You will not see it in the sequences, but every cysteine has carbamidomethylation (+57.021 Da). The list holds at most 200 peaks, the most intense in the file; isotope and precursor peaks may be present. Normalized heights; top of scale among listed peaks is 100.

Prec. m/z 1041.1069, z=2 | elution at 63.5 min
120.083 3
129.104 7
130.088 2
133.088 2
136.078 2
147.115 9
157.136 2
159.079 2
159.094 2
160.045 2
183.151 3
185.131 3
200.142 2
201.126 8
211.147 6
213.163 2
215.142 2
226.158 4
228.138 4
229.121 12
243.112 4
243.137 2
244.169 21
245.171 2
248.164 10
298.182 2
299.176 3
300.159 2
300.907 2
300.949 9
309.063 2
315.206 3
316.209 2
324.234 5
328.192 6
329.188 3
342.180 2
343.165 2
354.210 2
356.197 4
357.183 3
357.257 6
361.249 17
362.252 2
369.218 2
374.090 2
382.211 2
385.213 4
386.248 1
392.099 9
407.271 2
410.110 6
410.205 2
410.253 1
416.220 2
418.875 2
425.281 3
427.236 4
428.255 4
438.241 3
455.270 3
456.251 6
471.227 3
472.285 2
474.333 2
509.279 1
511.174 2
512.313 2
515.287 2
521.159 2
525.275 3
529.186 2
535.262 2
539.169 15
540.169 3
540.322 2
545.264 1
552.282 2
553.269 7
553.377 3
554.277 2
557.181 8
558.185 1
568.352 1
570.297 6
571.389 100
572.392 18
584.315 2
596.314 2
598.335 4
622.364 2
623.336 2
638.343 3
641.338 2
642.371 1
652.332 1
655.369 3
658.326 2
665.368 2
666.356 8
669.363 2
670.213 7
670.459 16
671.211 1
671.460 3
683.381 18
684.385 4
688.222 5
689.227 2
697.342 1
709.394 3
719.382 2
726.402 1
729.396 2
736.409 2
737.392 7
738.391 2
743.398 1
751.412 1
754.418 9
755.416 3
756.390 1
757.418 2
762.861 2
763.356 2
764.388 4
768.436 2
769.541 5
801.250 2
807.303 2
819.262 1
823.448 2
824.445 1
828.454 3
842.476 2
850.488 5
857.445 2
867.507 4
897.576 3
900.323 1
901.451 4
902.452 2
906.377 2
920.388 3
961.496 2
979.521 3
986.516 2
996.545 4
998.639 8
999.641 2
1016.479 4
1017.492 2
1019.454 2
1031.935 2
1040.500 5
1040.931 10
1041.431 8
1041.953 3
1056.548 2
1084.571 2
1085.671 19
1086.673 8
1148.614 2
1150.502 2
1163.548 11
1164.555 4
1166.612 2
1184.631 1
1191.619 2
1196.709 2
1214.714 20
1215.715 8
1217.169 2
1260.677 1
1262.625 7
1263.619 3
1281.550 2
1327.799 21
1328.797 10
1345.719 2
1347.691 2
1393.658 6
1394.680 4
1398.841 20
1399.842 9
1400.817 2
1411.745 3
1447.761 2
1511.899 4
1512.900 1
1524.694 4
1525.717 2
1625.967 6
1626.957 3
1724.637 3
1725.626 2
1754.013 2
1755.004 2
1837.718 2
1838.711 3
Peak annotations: 147.12 is y1, 248.16 is y2, 361.25 is y3, 474.33 is y4, 571.39 is y5, 670.46 is y6, 998.64 is y9, 1085.67 is y10, 1214.71 is y11, 1327.80 is y12, 1398.84 is y13, 1625.97 is y15, 1754.01 is y17, 229.12 is b2, 328.19 is b3, 385.21 is b4, 456.25 is b5, 570.30 is b6, 683.38 is b7, 754.42 is b8, 867.51 is b9, 996.55 is b10, 1184.63 is b12, 129.10 is y1-18, 130.09 is y1-17, 553.38 is y5-18, 1196.71 is y11-18, 438.24 is b5-18, 552.28 is b6-18, 553.27 is b6-17, 665.37 is b7-18, 666.36 is b7-17, 736.41 is b8-18, 737.39 is b8-17, 979.52 is b10-17, 1166.61 is b12-18, 201.13 is a2, 428.26 is a5, 157.14 is internal-LA-28, 183.15 is internal-PI-28, 185.13 is internal-LA, 200.14 is internal-NL-28, 211.15 is internal-PI, 213.16 is internal-LV, 215.14 is internal-LT, 228.14 is internal-NL, 243.11 is internal-GAN, 243.14 is internal-LE, 299.18 is internal-ANL, 324.23 is internal-PIL, 329.19 is internal-TQV, 342.18 is internal-VGAN, 356.20 is internal-GANL, 416.22 is internal-STQV, 425.28 is internal-PILT, 362.25 is y3 13C, 554.28 is b6-17 13C, 572.39 is y5 13C, 671.46 is y6 13C, 684.39 is b7 13C, 738.39 is b8-17 13C, 755.42 is b8 13C, 999.64 is y9 13C, 1086.67 is y10 13C, 1215.72 is y11 13C, 1328.80 is y12 13C, 1399.84 is y13 13C, 1626.96 is y15 13C, 1755.00 is y17 13C
Likeliest peptide: DLVGANLALESTQVVPILTK
Match confidence: 0.99
Mods: none
Elemental formula: C93H161N23O30
Calculated monoisotopic mass: 2080.1780 Da
Precursor mass error: +10.2 ppm
Explained intensity: 56%
Backbone bonds with an ion: 17 of 19
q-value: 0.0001

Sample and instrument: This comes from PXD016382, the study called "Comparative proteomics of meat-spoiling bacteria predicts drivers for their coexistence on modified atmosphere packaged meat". Recorded for this sample: material: bacterial cells; medium: meat simulation medium; time: exponential growth phase. Proteolysis: trypsin. Instrument: Q Exactive HF-X (fragmentation by HCD).